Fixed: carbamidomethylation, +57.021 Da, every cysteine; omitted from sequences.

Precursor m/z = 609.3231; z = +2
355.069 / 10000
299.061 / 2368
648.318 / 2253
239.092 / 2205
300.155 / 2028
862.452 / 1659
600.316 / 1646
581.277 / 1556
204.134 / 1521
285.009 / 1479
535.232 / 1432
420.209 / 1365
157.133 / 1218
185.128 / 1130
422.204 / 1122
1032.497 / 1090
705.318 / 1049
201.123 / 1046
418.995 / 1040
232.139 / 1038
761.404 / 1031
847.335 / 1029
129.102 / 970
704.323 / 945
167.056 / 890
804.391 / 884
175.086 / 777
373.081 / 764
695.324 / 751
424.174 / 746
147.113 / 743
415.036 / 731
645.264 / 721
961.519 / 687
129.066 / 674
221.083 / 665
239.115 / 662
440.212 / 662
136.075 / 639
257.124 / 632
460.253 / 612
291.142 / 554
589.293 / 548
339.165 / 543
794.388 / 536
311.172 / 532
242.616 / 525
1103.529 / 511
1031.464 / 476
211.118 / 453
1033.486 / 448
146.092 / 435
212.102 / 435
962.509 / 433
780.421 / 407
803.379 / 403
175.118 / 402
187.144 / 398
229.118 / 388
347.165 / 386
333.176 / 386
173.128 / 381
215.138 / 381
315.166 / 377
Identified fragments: y1+ +K = 147.113, y2+ +G = 204.134, y3+ +E = 333.176, y4+ +S = 420.209, y5+ +D = 535.232, y6+ +I = 648.318, y7+ +I = 761.404, y8+ +T = 862.452, y9+ +V = 961.519, b2+ +QQ = 257.124, y1-H2O+ = 129.102, y3-H2O+ = 315.166, b2-H2O+ = 239.115, b3-NH3+ = 339.165, b4-NH3+ = 440.212, b7-H2O+ = 780.421, parent-H2O++ = 600.316
Rank 1: QQVTIIDSEGK
Posterior probability: 99%
Mods: none | Formula: C51H88N14O20 | Share of listed intensity explained: 26% | Backbone bonds with an ion: 9 of 10 | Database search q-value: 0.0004 | Precursor neutral mass: 1216.632 Da | Stretches of unproven order: none

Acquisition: Proteolysis was carried out with trypsin. MS2 spectra: HCD, acquired on Q Exactive.